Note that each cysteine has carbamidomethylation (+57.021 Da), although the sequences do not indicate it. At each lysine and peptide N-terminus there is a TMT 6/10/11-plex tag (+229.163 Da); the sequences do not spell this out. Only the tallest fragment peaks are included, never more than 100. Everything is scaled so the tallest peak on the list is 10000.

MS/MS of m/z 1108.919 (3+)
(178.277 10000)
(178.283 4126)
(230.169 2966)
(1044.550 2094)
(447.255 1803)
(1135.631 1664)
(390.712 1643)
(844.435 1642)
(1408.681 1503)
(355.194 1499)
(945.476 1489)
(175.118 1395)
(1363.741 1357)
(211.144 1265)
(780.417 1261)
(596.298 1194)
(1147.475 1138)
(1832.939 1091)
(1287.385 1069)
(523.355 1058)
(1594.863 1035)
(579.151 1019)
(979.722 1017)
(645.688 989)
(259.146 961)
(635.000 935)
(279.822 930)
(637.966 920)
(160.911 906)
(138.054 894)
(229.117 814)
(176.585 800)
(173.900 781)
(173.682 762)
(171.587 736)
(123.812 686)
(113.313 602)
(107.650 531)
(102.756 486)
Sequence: NHDIALLELDEPLTLNSYVTPICIADR
Assignment confidence: strong
Calculated monoisotopic mass: 3323.7274 Da | Share of listed intensity explained: 40% | Bonds covered: 12 of 26 | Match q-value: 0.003 | From protein: Coagulation factor IX (F9, P19540) | Cleavage: one end was not made by the enzyme
Labelled peaks: 175.118: y1; 230.169: cleaved tag; 355.194: b4^2+; 390.712: b5^2+; 447.255: b6^2+; 596.298: b3; 780.417: b5; 844.435: y7; 945.476: y8; 1044.550: y9; 1135.631: b8; 1363.741: b10; 1408.681: y12; 1832.939: y16

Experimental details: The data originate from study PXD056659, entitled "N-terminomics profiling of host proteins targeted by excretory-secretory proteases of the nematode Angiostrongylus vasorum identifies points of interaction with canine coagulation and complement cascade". The study's record names Canis lupus familiaris and Angiostrongylus vasorum. Experimental condition: material: serum; health: healthy; tmt channels: Angiostrongylus vasorum ESP-treated and PBS control, 5 dogs each; extract: post-polymer N-terminal peptides (TAILS). Digestion: trypsin. Fragmentation: HCD; instrument: Orbitrap Fusion Lumos.